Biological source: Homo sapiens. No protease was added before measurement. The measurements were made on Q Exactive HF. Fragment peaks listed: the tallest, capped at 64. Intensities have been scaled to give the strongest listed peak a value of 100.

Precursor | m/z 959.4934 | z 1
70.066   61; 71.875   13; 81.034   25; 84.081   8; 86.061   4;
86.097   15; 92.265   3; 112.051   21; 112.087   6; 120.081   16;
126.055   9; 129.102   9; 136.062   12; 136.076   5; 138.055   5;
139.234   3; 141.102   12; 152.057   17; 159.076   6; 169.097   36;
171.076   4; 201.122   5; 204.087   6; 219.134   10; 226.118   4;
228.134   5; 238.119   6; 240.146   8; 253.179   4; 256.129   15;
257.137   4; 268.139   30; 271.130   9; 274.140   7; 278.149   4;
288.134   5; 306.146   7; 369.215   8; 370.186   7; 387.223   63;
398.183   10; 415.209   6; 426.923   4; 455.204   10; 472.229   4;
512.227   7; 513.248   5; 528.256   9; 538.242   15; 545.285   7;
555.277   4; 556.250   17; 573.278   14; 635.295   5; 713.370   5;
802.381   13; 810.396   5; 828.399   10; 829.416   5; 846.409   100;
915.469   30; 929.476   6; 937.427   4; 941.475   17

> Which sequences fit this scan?
(-17.03)-QRFGTPASL 99%

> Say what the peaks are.
70.066 (immonium P) | 86.097 (immonium L/I) | 112.087 (immonium R-NH3) | 120.081 (immonium F) | 201.122 (y(2)-H2O) | 219.134 (y(2)) | 238.119 (int. GTP-H2O) | 240.146 (a(2)) | 256.129 (int. GTP) | 268.139 (b(2)) | 288.134 (int. FGT-H2O) | 306.146 (int. FGT) | 369.215 (y(4)-H2O) | 387.223 (y(4)) | 415.209 (b(3)) | 455.204 (b(4)-NH3) | 472.229 (b(4)) | 545.285 (y(6)) | 556.250 (b(5)-NH3) | 573.278 (b(5)) | 810.396 (b(8)-H2O) | 828.399 (b(8)) | 941.475 (precursor-H2O)

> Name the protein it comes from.
FYN-binding protein 1 (FYB1, O15117), residues 90 to 98.